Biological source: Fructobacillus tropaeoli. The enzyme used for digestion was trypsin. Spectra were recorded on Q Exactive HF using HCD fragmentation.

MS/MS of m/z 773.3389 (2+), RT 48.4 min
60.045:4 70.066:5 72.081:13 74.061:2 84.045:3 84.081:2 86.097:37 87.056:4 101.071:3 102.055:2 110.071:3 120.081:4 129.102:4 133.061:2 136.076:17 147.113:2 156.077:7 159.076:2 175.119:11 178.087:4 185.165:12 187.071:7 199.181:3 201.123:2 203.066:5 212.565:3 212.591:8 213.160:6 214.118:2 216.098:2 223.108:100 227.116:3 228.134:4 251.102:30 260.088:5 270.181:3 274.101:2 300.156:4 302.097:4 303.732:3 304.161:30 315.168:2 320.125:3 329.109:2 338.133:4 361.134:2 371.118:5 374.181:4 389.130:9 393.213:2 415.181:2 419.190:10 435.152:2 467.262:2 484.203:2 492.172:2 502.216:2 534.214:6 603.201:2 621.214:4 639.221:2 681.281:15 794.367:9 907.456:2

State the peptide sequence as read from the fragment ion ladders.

Converting the precursor at m/z 773.3389 (2+) to neutral mass gives 1544.663 Da.

From a start of water plus a proton (19.018), the y ions read from the C-terminal end:
y1 175.119: +156.101 = R
y2 304.161: +129.042 = E
y3 419.190: +115.029 = D
y4 534.214: +115.024 = D
y5 681.281: +147.067 = F
y6 794.367: +113.086 = L/I
y7 907.456: +113.089 = L/I
From the final y ion to the full peptide (MH+): 638.21 = a gap that this step does not resolve

Start at 1.007 (a proton) and follow the b series from the N-terminus:
b2 251.102: +250.095 = a gap that may be C + F, or S + Y (this step gives no order)
b3 338.133: +87.031 = S
b? 639.221: +301.088 = a gap that may be D + W (this step gives no order)

Sequence with mass gaps: [250.095]S[301.088]LLFDDER. Mass does not tell L from I, so L stands for either.

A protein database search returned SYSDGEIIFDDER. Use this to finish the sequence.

SY weighs 250.095, for the gap of 250.095.
DGE weighs 301.091, for the gap of 301.088.
Its calculated mass is 1544.663 Da, and the precursor gives 1544.663.

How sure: almost certain, 99%
Assigned peaks: 60.045: a1, 84.045: imm. E-H2O, 86.097: imm. L/I, 102.055: imm. E, 120.081: imm. F, 136.076: imm. Y, 159.076: int. GE-CO, 175.119: y1, 187.071: int. GE, 203.066: int. SD, 223.108: a2, 251.102: b2, 260.088: int. SDG, 300.156: int. GEI, 302.097: int. DGE, 304.161: y2, 320.125: b3-H2O, 338.133: b3, 389.130: int. SDGE, 415.181: int. DGEI, 419.190: y3, 435.152: b4-H2O, 492.172: b5-H2O, 534.214: y4, 621.214: b6-H2O, 639.221: b6, 681.281: y5, 794.367: y6, 907.456: y7